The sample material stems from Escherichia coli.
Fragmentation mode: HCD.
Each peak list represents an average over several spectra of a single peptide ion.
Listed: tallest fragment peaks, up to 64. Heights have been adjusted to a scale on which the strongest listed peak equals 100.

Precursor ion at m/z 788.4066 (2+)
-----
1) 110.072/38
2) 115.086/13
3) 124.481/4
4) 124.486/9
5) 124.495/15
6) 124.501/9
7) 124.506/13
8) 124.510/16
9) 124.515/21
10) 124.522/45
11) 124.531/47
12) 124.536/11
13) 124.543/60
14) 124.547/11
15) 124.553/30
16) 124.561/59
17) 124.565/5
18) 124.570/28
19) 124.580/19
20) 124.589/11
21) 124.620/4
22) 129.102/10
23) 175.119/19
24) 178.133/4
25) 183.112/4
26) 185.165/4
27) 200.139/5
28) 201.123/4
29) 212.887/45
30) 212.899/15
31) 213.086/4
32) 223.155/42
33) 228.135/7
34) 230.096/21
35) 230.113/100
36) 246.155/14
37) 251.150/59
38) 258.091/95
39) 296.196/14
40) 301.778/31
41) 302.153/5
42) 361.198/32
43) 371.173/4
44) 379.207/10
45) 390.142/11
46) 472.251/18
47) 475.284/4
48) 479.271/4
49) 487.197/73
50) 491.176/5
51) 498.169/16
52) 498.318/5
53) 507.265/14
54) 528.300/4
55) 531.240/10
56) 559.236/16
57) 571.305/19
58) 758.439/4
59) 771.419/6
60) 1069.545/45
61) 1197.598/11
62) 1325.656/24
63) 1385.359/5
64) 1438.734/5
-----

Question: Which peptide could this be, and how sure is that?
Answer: HLQQPLC[Carbamidomethyl]NIPEAR
Assignment confidence: 0.99

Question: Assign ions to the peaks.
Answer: H immonium 110.072; y1 175.119; a2 223.155; y2 246.155; b2 251.150; b3-H2O 361.198; int PLC[Carbamidomethyl] 371.173; b3 379.207; y4 472.251; a4 479.271; b4 507.265; y9 1069.545; y10 1197.598; y11 1325.656; y12 1438.734

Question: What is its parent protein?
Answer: Bifunctional uridylyltransferase/uridylyl-removing enzyme (glnD, P27249), residues 406 to 418.